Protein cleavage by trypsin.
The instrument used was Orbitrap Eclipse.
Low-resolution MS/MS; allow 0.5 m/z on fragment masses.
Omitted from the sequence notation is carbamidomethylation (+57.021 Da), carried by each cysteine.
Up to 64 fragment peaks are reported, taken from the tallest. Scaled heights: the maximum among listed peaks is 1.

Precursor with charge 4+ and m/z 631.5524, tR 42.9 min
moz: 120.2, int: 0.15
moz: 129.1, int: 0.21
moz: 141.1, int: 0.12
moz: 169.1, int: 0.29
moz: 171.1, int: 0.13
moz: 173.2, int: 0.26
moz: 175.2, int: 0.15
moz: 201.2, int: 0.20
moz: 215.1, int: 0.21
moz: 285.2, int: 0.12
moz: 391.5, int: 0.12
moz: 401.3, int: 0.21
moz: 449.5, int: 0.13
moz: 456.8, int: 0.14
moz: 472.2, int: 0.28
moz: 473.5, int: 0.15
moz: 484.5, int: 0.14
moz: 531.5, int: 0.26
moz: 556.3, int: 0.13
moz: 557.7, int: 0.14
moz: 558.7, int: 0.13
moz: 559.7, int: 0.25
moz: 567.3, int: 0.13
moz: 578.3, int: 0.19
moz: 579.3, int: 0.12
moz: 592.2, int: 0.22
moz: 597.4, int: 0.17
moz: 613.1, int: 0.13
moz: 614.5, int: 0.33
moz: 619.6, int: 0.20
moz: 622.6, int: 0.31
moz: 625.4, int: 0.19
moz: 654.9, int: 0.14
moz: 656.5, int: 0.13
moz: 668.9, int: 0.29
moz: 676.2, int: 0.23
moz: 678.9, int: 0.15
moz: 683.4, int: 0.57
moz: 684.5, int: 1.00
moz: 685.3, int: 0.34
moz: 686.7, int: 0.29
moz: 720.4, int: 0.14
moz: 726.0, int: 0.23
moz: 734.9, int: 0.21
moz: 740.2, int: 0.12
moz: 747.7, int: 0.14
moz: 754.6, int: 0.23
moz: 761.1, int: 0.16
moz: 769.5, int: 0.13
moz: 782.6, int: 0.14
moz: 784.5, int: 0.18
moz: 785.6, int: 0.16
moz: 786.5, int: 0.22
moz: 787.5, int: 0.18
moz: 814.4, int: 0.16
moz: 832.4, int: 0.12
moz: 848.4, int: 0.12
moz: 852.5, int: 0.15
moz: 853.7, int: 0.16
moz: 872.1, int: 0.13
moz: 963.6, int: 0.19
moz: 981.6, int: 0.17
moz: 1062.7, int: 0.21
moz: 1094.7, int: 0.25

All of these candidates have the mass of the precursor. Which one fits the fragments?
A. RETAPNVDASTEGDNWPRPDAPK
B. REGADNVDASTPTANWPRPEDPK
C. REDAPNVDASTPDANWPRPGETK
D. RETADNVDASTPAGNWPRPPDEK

Choice C, REDAPNVDASTPDANWPRPGETK.

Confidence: 0.99
Fragment ions: 531.5 y5 | 784.5 y7 | 684.5 y12(2+) | 734.9 y13(2+) | 614.5 y17(3+) | 401.3 b3 | 201.2 b3(2+) | 472.2 b4 | 285.2 b5(2+) | 683.4 b6 | 782.6 b7 | 449.5 b8(2+) | 720.4 b14(2+) | 129.1 a1 or y1-H2O